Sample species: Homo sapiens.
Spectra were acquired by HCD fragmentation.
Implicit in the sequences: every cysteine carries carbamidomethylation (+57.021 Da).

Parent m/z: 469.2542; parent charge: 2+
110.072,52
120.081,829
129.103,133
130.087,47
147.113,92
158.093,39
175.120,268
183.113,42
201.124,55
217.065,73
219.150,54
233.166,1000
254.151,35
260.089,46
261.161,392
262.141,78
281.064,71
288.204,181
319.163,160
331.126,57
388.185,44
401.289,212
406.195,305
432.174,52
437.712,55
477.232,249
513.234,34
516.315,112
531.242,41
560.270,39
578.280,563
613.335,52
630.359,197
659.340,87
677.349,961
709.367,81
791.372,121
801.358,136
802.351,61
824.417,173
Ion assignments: y1 at 147.113; y2 at 262.141; y3 at 319.163; y4 at 406.195; y5 at 477.232; y6 at 578.280; y7 at 677.349; y8 at 824.417; b2 at 261.161; y1-H2O at 129.103; y1-NH3 at 130.087; y4-H2O at 388.185; y6-H2O at 560.270; y7-H2O at 659.340; a2 at 233.166; int VT-H2O at 183.113; int VT at 201.124; int SGD at 260.089; int ASGD at 331.126; imm F at 120.081
Matches:
1. LFVTASGDK, very high, 99%
Chemical formula: C42H68N10O14 | Precursor mass error: +2.3 ppm | Explained intensity: 74% | Organism: Homo sapiens